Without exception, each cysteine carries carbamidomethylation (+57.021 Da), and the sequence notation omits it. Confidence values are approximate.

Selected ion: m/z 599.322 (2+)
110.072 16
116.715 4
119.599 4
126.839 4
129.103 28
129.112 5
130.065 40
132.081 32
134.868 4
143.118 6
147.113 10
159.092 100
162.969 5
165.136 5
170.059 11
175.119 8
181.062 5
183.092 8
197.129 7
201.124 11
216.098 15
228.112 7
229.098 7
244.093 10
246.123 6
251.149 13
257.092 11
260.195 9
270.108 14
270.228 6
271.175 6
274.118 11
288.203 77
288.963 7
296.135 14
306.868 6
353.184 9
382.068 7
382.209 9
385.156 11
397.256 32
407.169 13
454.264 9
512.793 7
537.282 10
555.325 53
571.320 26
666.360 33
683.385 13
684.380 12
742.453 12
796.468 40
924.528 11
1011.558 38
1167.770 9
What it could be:
1. WSQLQSAHLK (99%)
Mods: none
Theoretical neutral mass: 1196.6302 Da
From protein: N-acetyllactosaminide beta-1,3-N-acetylglucosaminyltransferase 2 (B3GNT2, Q9NY97)
Residues: 387-396
Observed mass: 1196.629 Da
Residues whose order the peaks leave open: S6-A7
Fragment ions:
* 110.072 = Imm-H
* 129.103 = y1-H2O
* 147.113 = y1
* 159.092 = Imm-W
* 216.098 = int(SQ)
* 246.123 = a2
* 251.149 = int(HL)
* 260.195 = y2
* 274.118 = b2
* 296.135 = int(SAH)
* 397.256 = y3
* 555.325 = y5
* 666.360 = y6-NH3
* 683.385 = y6
* 796.468 = y7
* 924.528 = y8
* 1011.558 = y9

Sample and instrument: Source organism: Homo sapiens. Peptide fragmentation: HCD.